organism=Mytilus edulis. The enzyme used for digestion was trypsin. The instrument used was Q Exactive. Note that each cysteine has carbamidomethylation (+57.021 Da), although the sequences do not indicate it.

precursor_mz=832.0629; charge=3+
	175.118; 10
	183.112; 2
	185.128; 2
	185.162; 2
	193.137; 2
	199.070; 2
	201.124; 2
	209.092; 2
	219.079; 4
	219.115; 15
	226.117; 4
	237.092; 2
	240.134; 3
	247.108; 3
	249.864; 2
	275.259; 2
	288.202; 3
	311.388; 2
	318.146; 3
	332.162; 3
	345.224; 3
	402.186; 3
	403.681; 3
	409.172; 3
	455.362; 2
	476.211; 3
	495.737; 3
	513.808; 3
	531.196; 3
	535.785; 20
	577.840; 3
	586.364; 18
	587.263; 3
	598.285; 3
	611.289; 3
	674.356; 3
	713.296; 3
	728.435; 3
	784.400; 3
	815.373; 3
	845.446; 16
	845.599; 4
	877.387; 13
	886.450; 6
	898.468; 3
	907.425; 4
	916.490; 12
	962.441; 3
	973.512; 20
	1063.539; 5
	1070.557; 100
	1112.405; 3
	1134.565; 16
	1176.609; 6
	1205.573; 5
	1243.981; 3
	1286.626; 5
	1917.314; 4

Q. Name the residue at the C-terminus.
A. Arginine, symbol R.

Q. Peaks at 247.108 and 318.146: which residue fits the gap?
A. Between the peaks lies a gap of 71.038, matching alanine (A), for which the residue mass is 71.037.

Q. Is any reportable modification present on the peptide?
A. Yes, list oxidation on M1 and oxidation on M12.

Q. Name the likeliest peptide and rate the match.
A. M(ox)VAGTCIGAIAM(ox)SEPGAGSDLQGIR
Confidence: 0.99

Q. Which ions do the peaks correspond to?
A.
  1070.557 y11
  535.785 y11++
  973.512 y10
  586.364 y5
  845.446 y8
  219.115 a2
  877.387 b9
  916.490 y9
  175.118 y1
  1286.626 y13
  226.117 internal-PGA
  219.079 internal-AM(ox)
  898.468 y9-H2O
  288.202 y2
  332.162 internal-IAM(ox)
  345.224 y3
  247.108 b2
  318.146 b3
  476.211 b5
  185.128 internal-AI
  183.112 b2-CH4SO

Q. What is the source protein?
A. Long-chain specific acyl-CoA dehydrogenase, mitochondrial (MEDL_37800, A0A8S3T1W1), residues 168 to 192 (shared; other genes: 1).

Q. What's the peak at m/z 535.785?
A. You are looking at y11++ at m/z 535.785, which corresponds to the last 11 residues (PGAGSDLQGIR), charge 2+.

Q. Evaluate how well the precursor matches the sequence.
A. Theoretical m/z 832.0627; mass error +0.3 ppm.